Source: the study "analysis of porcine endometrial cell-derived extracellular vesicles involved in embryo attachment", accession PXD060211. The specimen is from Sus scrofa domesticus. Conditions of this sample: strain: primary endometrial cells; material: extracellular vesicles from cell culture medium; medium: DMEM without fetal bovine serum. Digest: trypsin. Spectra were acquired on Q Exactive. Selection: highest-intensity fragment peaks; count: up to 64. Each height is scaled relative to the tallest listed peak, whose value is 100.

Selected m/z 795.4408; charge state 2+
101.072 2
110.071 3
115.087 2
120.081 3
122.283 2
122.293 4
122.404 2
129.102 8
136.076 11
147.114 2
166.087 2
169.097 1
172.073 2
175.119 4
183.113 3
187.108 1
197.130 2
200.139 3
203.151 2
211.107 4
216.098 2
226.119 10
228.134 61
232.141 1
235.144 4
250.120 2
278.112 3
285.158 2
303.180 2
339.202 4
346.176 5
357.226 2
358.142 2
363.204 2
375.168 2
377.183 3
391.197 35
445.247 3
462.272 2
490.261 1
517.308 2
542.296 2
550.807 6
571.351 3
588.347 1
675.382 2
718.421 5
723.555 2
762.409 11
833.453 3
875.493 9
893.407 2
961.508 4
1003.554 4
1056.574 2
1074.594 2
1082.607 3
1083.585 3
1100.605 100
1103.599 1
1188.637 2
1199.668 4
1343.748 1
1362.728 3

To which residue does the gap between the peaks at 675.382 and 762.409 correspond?
Between the peaks lies a gap of 87.027, matching serine (S), for which the residue mass is 87.032.

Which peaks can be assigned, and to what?
y1 = 175.12, y2 = 232.14, y3 = 303.18, y5 = 517.31, y6 = 588.35, y7 = 675.38, y8 = 762.41, y9 = 875.49, y10 = 1003.55, y11 = 1100.61, y11^2 = 550.81, y12 = 1199.67, y13 = 1362.73, b2 = 228.13, b3 = 391.20, b4 = 490.26, y11-NH3 = 1083.59, y11-NH3^2 = 542.30, b2-NH3 = 211.11, a2 = 200.14, a3 = 363.20, a4 = 462.27, internal-VP = 197.13, internal-PQ = 226.12, internal-NY-CO = 250.12, internal-NY = 278.11, internal-PQL = 339.20, internal-NYV = 377.18, imm(Q) = 101.07, imm(Y) = 136.08

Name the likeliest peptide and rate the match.
INYVPQLSSATLAGR
Match confidence: highly likely, 90%
Looks chimeric with: VSSQNIQDFPSVLR (2+), giving b2 = 187.11, y6 = 718.42, y7 = 833.45, y8 = 961.51, y9 = 1074.59, y10 = 1188.64